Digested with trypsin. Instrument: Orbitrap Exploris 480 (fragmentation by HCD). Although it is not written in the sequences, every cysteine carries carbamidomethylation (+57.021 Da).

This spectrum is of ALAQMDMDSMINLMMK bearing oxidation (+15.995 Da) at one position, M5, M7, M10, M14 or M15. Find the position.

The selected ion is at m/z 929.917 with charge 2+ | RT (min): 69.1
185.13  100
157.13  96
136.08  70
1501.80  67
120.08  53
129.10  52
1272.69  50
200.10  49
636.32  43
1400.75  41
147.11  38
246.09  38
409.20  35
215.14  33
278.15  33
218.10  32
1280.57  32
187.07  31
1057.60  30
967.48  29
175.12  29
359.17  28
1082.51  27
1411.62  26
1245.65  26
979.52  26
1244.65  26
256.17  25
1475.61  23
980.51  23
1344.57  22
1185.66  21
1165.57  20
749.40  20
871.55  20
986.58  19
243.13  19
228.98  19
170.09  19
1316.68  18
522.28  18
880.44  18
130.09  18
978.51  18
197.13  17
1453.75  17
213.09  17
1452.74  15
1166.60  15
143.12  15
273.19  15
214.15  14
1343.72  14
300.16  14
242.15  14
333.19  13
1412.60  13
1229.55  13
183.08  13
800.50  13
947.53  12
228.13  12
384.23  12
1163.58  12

Answer: M7 (ALAQMDM(+15.99)DSMINLMMK). Agreement with y10 at 1229.55 and y11 at 1344.57 is found for M7 but not for M5. Modification at M7 explains y7 at 880.44, y8 at 967.48 and y9 at 1082.51; modification at M10 does not. y3 at 409.20, y5 at 636.32 and y8 at 967.48 can be explained by M7 but not by M14.

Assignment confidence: firm
Peaks accounted for: 147.11 = y1, 278.15 = y2, 409.20 = y3, 522.28 = y4, 636.32 = y5, 749.40 = y6, 880.44 = y7, 967.48 = y8, 1082.51 = y9, 1229.55 = y10, 1344.57 = y11, 1475.61 = y12, 185.13 = b2, 256.17 = b3, 129.10 = y1-H2O, 130.09 = y1-NH3, 1280.57 = y11-CH4SO, 1411.62 = y12-CH4SO, 157.13 = a2
Probable second peptide in the scan: NMITGASQADAAILAVSAR/2 at m/z 930.48, with 175.12 = y1, 246.09 = b2, 333.19 = y3, 359.17 = b3, 800.50 = y8, 1057.60 = y11, 1185.66 = y12, 1272.69 = y13, 1343.72 = y14, 1400.75 = y15, 1501.80 = y16